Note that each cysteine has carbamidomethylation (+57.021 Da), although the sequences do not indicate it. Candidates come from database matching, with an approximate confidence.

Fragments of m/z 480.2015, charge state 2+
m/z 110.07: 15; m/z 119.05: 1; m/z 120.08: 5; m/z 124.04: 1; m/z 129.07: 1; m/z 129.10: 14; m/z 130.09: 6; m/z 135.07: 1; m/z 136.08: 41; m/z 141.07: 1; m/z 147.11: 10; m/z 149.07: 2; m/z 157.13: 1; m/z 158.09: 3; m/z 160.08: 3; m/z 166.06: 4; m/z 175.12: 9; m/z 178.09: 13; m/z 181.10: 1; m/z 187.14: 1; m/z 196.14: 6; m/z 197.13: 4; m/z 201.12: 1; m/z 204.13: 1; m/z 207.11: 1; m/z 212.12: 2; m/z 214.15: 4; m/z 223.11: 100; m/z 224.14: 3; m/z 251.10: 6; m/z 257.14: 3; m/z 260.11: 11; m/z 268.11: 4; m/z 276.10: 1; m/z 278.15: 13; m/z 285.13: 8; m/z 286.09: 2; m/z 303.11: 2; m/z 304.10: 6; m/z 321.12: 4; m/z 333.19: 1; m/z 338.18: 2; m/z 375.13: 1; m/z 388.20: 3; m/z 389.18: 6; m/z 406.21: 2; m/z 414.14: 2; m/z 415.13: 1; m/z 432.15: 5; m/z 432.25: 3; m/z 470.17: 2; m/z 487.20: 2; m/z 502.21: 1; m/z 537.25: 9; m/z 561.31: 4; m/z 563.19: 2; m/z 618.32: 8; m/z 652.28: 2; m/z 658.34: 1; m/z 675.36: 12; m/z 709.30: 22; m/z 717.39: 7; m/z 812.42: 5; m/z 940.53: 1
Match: SYGDMQMK
Match probability: 0.99
PTMs: none
Elemental formula: C39H62N10O14S2
Monoisotopic mass: 958.3888 Da
Intensity explained: 61%
Cleavages seen: 6 of 7
Matched peaks: y1-H2O at 129.10, y1-NH3 at 130.09, imm(Y) at 136.08, y1 at 147.11, a2 at 223.11, b2 at 251.10, MQ internal at 260.11, y2 at 278.15, GDM internal at 304.10, DMQ internal at 375.13, y3-H2O at 388.20, y3-NH3 at 389.18, y3 at 406.21, GDMQ internal at 432.15, y4 at 537.25, y5 at 652.28, y6 at 709.30

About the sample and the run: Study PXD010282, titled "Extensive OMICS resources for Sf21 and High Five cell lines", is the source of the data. Species in the dataset: Spodoptera frugiperda and Trichoplusia ni. Conditions of this sample: strain: Sf21; material: cells; extract: tryptic peptides, high pH reversed-phase prefractionated; method: MaxQuant Andromeda peak list, HCD FTMS. The peptides come from proteins digested with trypsin. These are deconvoluted peaks, so an ion of higher charge, the precursor included, can appear at its 1+ m/z.